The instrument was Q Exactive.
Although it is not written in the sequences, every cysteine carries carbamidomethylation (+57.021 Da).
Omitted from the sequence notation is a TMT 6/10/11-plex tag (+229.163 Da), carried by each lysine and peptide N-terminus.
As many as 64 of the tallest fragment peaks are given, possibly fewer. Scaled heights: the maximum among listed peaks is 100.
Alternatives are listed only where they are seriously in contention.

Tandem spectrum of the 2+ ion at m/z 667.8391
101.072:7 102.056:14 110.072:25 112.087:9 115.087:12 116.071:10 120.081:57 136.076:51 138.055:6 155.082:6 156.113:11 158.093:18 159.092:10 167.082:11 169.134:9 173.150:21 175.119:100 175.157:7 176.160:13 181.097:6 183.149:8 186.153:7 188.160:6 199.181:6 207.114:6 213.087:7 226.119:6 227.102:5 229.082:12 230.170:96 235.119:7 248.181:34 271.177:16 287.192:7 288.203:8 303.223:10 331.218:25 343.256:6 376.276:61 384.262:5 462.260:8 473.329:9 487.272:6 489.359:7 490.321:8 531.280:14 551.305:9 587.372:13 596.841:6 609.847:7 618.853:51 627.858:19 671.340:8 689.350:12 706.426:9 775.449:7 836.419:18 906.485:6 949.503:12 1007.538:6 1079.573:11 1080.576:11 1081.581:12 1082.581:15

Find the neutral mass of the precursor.
In daltons, 1333.664, from (m/z − 1.00728) × 2.

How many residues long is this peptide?
Peptide length = 9 residues.

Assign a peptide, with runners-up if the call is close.
#1 TMS(ph)GTFLLR (strong)

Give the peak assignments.
175.119 y1, 288.203 y2, 706.426 y6, 331.218 b1, 462.260 b2, 158.093 y1-NH3, 271.177 y2-NH3, 384.262 y3-NH3, 775.449 y7-H3PO4, 906.485 y8-H3PO4, 531.280 b3-H3PO4, 689.350 b5-H3PO4, 836.419 b6-H3PO4, 949.503 b7-H3PO4, 303.223 a1, 618.853 precursor-H3PO4^2, 112.087 imm. R-NH3, 120.081 imm. F, 230.170 tag ion

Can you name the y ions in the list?
y1, y2 and y6.

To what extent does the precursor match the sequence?
We calculate m/z 667.8407, so the error is -2.4 ppm.

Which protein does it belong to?
Signal transducer and activator of transcription 2 (STAT2, P52630), residues 593 to 601.